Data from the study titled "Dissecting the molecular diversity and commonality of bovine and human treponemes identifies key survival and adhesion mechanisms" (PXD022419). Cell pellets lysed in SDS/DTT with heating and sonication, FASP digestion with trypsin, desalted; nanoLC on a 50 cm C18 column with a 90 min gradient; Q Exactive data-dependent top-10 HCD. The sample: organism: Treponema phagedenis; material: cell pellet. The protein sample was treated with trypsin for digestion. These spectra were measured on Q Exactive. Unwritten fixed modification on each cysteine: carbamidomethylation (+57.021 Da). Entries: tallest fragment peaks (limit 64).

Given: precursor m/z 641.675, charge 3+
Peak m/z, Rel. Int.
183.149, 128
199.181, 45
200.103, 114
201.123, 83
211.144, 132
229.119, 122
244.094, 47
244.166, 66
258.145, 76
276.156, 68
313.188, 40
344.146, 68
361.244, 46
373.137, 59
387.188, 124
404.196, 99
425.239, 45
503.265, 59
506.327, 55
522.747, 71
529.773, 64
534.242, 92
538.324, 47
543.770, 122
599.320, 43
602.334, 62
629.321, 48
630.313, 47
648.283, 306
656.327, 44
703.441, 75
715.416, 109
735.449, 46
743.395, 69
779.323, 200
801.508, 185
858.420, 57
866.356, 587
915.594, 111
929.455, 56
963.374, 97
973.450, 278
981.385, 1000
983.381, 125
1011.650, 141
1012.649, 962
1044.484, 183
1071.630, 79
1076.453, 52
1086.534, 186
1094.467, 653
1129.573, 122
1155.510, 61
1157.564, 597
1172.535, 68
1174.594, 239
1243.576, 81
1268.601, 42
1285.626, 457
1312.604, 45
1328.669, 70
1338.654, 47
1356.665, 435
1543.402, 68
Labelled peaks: {"y2": 244.166, "y3": 404.196, "y4": 503.265, "y5": 602.334, "y6": 715.416}
Leading candidate: YGEIFPPIYQIVVCPK
Assignment confidence: 0.90
Modifications: only the fixed ones
Molecular formula: C93H139N19O23S
Calculated mass: 1922.0012 Da
Share of listed intensity explained: 4%
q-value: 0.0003
From protein: DUF2225 domain-containing protein (FUT82_13535, A0A0B7GZ90)
Location: 64-79
Order not shown by the fragments: Y1-Q10, P15-K16
Likely co-fragmented peptide: DKEKEIDDLAQAIIDSMNEEEK [z=4] - y2 276.156, y4 534.242, b5 630.313, y5 648.283, b6 743.395, y6 779.323, b7 858.420, y7 866.356, b8 973.450, y8 981.385, b9 1086.534, y9 1094.467, b10 1157.564, b11 1285.626, b12 1356.665